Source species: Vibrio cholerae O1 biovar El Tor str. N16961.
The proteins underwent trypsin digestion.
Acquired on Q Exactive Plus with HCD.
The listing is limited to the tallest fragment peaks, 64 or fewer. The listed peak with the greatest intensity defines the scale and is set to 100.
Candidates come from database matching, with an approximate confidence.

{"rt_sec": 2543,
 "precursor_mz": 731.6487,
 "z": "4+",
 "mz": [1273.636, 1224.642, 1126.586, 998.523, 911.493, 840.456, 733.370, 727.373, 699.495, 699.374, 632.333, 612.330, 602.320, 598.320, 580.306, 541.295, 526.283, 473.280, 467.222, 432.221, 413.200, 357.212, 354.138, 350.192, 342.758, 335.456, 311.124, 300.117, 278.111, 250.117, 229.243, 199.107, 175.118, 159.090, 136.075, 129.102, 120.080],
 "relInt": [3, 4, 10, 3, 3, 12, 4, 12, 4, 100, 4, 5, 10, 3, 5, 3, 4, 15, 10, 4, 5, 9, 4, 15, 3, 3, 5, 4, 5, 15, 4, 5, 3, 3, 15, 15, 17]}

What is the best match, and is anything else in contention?
* TDHILFIASGAFQVAKPSDLIPELQGR (confidence 0.99)

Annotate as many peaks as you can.
immonium F (120.080); y1 (175.118); int PSD (300.117); y6^2+ (350.192); b3 (354.138); int PSDL (413.200); b4 (467.222); y4 (473.280); int PSDLI (526.283); b5 (580.306); y5 (602.320); y6 (699.374); b6 (727.373); b7 (840.456); b8 (911.493); b9 (998.523); b11 (1126.586); y11 (1224.642)

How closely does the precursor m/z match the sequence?
The error is +1.8 ppm, given a calculated m/z of 731.6474.